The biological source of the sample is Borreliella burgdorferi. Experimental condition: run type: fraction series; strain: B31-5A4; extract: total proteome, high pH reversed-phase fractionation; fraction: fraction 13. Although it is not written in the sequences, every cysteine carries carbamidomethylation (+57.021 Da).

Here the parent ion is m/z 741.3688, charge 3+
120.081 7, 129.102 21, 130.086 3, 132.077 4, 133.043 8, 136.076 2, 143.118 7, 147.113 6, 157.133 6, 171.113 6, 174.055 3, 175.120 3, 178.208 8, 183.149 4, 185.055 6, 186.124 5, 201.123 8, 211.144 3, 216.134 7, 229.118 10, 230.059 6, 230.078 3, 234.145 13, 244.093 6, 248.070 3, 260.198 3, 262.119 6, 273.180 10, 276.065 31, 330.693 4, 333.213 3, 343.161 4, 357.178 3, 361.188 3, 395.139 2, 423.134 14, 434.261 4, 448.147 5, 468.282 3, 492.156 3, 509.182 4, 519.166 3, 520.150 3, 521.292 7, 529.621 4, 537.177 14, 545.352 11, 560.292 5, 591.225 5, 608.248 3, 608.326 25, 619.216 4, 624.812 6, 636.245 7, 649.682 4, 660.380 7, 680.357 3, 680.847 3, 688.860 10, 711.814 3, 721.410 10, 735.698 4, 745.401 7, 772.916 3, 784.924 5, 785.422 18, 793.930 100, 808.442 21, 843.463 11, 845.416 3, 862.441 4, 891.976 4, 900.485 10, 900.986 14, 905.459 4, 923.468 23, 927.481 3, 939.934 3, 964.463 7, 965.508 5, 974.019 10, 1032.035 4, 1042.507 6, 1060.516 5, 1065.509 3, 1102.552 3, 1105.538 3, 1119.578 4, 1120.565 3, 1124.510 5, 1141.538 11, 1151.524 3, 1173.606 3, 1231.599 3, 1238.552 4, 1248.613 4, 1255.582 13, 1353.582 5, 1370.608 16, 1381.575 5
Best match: CDFNVPLKEGSISDDTRIR, probability 99%
Modified residues: only the fixed ones | Formula: C93H152N28O33S | Theoretical neutral mass: 2221.0797 Da | Error: +2.2 ppm | Share of listed intensity explained: 53% | Observed mass: 2221.085 Da | Order not fixed by the main ion series: C1-D2, G10-I12, S13-D14, T16-I18
Peaks accounted for: 175.120 y1, 545.352 y4, 273.180 y4++, 660.380 y5, 330.693 y5++, 862.441 y7, 1119.578 y10, 560.292 y10++, 1248.613 y11, 624.812 y11++, 688.860 y12++, 745.401 y13++, 793.930 y14++, 843.463 y15++, 900.485 y16++, 974.019 y17++, 649.682 y17+++, 276.065 b2, 423.134 b3, 537.177 b4, 636.245 b5, 845.416 y7-NH3, 1102.552 y10-NH3, 1231.599 y11-NH3, 784.924 y14-H2O++, 785.422 y14-NH3++, 891.976 y16-NH3++, 965.508 y17-NH3++, 519.166 b4-H2O, 520.150 b4-NH3, 619.216 b5-NH3, 133.043 a1, 248.070 a2, 395.139 a3, 509.182 a4, 608.248 a5, 735.698 p-NH3+++, 183.149 int. PL-CO, 201.123 int. SI, 211.144 int. PL, 262.119 int. FN, 361.188 int. FNV, 468.282 int. PLKE, 120.081 Imm-F, 900.986 y16++ isotope, 1120.565 y10 isotope